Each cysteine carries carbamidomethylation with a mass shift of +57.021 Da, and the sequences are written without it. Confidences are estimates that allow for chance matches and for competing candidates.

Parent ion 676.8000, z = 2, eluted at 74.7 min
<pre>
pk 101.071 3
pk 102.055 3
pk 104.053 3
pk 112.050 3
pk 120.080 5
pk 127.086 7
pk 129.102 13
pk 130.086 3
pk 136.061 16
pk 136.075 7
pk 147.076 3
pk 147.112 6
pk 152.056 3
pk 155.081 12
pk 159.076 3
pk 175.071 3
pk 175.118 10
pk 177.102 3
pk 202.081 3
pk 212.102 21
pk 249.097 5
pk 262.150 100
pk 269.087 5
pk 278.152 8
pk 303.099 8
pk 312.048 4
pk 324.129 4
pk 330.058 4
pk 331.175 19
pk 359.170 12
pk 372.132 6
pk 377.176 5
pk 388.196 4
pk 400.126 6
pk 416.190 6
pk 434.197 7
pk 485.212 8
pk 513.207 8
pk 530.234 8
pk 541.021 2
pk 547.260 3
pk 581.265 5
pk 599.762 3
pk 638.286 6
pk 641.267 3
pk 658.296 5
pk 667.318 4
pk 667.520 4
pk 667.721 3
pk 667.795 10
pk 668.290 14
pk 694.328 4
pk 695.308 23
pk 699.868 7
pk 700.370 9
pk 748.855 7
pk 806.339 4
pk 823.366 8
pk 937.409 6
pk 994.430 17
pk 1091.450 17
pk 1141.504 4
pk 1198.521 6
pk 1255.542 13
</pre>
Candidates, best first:
* PGGFGNQGGFGN[Deamidated]SR (0.99)
PTMs: deamidation on N12; Molecular formula: C57H81N19O20; Mass error: -3.8 ppm; Matched intensity: 68%; Protein: TAR DNA-binding protein 43 (TARDBP, Q13148); Residues: 280-293; Order taken from the database: none
Fragment annotation: 262.150 -> y(2); 695.308 -> y(7); 212.102 -> b(3); 331.175 -> a(4); 1091.450 -> b(12); 994.430 -> y(10); 668.290 -> p-NH3++; 1255.542 -> y(13); 155.081 -> b(2); 359.170 -> b(4); 667.795 -> p-H2O++; 175.118 -> y(1); 530.234 -> b(6); 513.207 -> b(6)-NH3; 823.366 -> y(8); 434.197 -> y(4); 127.086 -> a(2); 1198.521 -> y(12); 638.286 -> y(6); 416.190 -> b(5); 937.409 -> y(9); 120.080 -> imm(F); 581.265 -> y(5); 377.176 -> y(3); 658.296 -> b(7); 388.196 -> a(5); 806.339 -> y(8)-NH3; 1141.504 -> y(11); 641.267 -> b(7)-NH3; 599.762 -> y(12)++; 101.071 -> imm(Q)

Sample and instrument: Material from Homo sapiens was analysed. Sample details: strain: K562; material: nuclei; treatment: UV crosslinking; dose: 0.4 J/cm2 UVC; extract: serial poly(A) RNA interactome capture; method: nanoLC-MS/MS Q Exactive Plus, data-dependent; fraction: strong anion exchange pH 11. Fragmentation technique: HCD.